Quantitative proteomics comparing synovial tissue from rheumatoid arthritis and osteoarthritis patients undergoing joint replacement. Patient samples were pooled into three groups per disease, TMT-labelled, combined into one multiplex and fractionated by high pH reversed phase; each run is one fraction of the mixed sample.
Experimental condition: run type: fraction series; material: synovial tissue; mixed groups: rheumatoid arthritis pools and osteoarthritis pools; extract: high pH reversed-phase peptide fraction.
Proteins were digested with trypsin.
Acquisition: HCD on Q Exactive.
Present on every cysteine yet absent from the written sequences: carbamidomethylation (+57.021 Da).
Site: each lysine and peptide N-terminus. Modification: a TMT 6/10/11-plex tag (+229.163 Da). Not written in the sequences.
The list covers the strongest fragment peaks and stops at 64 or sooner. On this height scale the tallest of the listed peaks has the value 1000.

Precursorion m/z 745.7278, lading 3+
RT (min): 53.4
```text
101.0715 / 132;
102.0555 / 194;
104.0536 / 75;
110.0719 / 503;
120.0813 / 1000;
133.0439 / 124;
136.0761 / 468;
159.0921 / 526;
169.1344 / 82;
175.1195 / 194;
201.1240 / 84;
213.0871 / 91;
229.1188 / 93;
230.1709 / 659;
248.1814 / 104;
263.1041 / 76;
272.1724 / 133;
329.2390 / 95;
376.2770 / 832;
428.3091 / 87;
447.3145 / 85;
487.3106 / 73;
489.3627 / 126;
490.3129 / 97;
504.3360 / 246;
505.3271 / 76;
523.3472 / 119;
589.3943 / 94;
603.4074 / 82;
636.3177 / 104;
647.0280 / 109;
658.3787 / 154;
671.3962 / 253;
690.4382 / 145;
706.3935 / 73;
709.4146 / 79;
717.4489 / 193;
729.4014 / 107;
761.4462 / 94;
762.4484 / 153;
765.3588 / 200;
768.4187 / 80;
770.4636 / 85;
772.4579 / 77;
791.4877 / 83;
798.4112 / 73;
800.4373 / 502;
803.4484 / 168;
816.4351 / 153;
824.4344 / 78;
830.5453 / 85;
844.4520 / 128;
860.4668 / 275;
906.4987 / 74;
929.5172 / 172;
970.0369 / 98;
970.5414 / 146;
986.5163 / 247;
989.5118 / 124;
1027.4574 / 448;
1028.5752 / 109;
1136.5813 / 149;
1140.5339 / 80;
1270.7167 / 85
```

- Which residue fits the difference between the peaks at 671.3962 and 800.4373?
  Difference 129.0411, in line with glutamate (E) (residue mass 129.0426).

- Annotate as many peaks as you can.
  175.1195,y1 +R
272.1724,y2 +P
706.3935,y6
803.4484,y7 +P
860.4668,y8 +G
989.5118,y9 +E
1136.5813,y10 +F
636.3177,y17+++
329.2390,b1 +V
428.3091,b2 +V
671.3962,b5 +AGD
800.4373,b6 +E
986.5163,b7 +W
102.0555,imm E
120.0813,imm F
136.0761,imm Y
159.0921,imm W
230.1709,cleaved tag

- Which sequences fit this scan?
  - VVAGDEWLFEGPGTYIPR - 99%